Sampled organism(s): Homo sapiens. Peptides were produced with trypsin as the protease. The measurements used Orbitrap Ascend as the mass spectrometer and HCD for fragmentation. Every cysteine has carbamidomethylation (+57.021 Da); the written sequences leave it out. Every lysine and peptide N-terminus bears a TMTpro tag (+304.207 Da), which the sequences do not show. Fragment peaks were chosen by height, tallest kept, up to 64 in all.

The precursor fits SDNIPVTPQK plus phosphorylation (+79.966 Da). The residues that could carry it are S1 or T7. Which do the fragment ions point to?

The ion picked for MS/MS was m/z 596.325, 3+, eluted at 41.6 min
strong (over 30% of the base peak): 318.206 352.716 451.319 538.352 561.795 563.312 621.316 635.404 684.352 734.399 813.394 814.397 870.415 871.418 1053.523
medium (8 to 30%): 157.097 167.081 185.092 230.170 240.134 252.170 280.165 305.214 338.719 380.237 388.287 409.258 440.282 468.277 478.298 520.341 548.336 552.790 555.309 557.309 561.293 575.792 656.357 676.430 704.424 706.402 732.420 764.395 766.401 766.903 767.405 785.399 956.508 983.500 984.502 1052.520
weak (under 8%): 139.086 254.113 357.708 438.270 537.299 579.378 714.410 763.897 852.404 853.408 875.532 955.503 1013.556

Placement on T7 fits b3 at 621.316, b4 at 734.399 and y5 at 956.508; placement on S1 does not. The site turns out to be T7: SDNIPVT[Phospho]PQK.

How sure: 99%
Labelled peaks:
y1: 451.319
y2: 579.378
y3: 676.430
y3²⁺: 338.719
y5: 956.508
b3: 621.316
b4: 734.399
y4-H3PO4²⁺: 380.237
y6-H3PO4²⁺: 478.298
b7-H3PO4: 1013.556
a4: 706.402
whole tag: 305.214